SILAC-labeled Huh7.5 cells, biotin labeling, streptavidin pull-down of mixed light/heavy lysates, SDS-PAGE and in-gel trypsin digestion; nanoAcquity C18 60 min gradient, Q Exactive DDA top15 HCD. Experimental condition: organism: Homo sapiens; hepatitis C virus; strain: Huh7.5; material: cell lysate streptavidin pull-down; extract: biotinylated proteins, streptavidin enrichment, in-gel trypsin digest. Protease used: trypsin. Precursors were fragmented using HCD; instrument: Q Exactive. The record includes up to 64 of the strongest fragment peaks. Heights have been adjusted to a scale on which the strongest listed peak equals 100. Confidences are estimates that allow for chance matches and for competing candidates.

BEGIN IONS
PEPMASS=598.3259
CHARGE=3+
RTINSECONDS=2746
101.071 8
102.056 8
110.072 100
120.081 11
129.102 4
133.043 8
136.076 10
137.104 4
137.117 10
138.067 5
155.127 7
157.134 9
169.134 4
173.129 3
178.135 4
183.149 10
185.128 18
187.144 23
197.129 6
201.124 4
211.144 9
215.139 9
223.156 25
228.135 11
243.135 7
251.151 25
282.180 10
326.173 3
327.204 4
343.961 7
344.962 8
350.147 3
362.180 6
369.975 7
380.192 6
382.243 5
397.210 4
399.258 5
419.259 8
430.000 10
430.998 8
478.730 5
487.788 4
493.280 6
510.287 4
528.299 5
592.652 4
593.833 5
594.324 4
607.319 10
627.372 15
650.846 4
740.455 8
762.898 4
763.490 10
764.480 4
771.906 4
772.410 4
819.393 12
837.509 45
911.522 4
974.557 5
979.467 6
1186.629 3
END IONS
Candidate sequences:
1. HLEINPDHPIVETLR(+10) (0.99)
Formula: C73[13C]6H127N19[15N]4O24
Explained intensity: 70%
Bonds covered: 11 of 14
Protein: Heat shock protein HSP 90-beta (HSP90AB1, P08238)
Residues: 625-639
Precursor neutral mass: 1791.956 Da
Labelled peaks:
185.128  y1 +R(+10)
399.258  y3 +TL
528.299  y4 +E
627.372  y5 +V
740.455  y6 +I
837.509  y7 +P
419.259  y7^2
974.557  y8 +H
487.788  y8^2
1186.629  y10 +PD
593.833  y10^2
650.846  y11^2 +N
771.906  y13^2 +EI
251.151  b2 +HL
380.192  b3 +E
493.280  b4 +I
607.319  b5 +N
819.393  b7 +PD
478.730  b8^2 +H
510.287  y4-18
762.898  y13-18^2
362.180  b3-18
223.156  a2
592.652  precursor-17^3
183.149  int PI-28
187.144  int TL-28
197.129  int TL-18
211.144  int PI
215.139  int TL
228.135  int IN
243.135  int LE
350.147  int PDH
102.056  Imm-E
110.072  Imm-H
772.410  y13^2 M+1